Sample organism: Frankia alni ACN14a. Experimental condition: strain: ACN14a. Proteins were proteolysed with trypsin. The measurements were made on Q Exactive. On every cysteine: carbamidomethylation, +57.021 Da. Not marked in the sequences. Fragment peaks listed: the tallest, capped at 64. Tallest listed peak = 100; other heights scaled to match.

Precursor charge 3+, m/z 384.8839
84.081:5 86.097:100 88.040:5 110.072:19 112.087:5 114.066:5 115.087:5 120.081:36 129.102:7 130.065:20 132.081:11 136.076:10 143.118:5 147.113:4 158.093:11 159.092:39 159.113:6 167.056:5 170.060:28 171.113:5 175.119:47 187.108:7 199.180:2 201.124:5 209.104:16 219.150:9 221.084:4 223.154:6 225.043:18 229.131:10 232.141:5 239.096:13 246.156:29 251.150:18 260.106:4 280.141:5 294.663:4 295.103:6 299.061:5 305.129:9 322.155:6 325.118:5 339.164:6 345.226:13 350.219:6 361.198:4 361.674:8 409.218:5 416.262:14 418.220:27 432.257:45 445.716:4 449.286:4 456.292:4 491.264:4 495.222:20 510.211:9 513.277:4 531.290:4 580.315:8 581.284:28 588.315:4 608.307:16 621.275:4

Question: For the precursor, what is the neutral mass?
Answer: 1151.630 Da, calculated as (m/z − 1.00728) × 3.

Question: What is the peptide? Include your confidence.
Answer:
1. HLEDLISVAR - 99%

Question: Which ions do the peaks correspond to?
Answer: 175.119 y1 +R, 246.156 y2 +A, 345.226 y3 +V, 432.257 y4 +S, 251.150 b2 +HL, 495.222 b4 +ED, 608.307 b5 +L, 361.198 b6++ +I, 158.093 y1-NH3, 229.131 y2-NH3, 223.154 a2, 143.118 int. VA-CO, 159.113 int. SV-CO, 171.113 int. VA, 187.108 int. SV, 201.124 int. IS, 86.097 Imm-L/I, 88.040 Imm-D, 110.072 Imm-H, 112.087 Imm-R-NH3

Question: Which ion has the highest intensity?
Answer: The ion observed at m/z 86.097 is Imm-L/I. It represents the immonium ion of leucine or isoleucine.

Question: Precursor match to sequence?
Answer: With a calculated m/z of 384.8839, the error comes to 0.0 ppm.

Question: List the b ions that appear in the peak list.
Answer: b2, b4, b5 and b6.